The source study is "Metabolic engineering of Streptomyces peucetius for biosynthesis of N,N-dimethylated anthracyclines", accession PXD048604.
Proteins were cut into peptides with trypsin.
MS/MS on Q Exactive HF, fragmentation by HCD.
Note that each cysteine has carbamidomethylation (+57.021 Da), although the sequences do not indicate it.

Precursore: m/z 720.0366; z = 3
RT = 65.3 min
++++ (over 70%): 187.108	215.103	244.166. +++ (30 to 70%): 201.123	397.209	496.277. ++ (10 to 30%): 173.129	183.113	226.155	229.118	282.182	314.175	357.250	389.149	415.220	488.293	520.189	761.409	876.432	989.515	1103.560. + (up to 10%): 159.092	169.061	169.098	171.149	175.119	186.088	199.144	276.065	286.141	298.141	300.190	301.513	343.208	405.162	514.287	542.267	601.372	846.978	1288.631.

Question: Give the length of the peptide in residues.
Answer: Its length is 20 residues.

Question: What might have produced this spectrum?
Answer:
#1 DVVTVVEGAGQNLDCIMLPK	confident, 99%

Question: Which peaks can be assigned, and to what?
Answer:
m/z 187.108: a2
m/z 244.166: y2
m/z 215.103: b2
m/z 397.209: b4-H2O
m/z 201.123: int VT
m/z 496.277: b5-H2O
m/z 876.432: y7
m/z 357.250: y3
m/z 173.129: int VT-CO
m/z 282.182: int VVT-H2O
m/z 226.155: y2-H2O
m/z 314.175: b3
m/z 389.149: int LDC
m/z 415.220: b4
m/z 761.409: y6
m/z 488.293: y4
m/z 183.113: int VT-H2O
m/z 229.118: int VE
m/z 989.515: y8
m/z 1103.560: y9
m/z 520.189: int DCIM
m/z 186.088: int GQ
m/z 286.141: int VEG
m/z 171.149: int VV-CO
m/z 1288.631: y11
m/z 300.190: int VVT
m/z 514.287: b5
m/z 276.065: int DC
m/z 199.144: int VV
m/z 405.162: int CIM
m/z 601.372: y5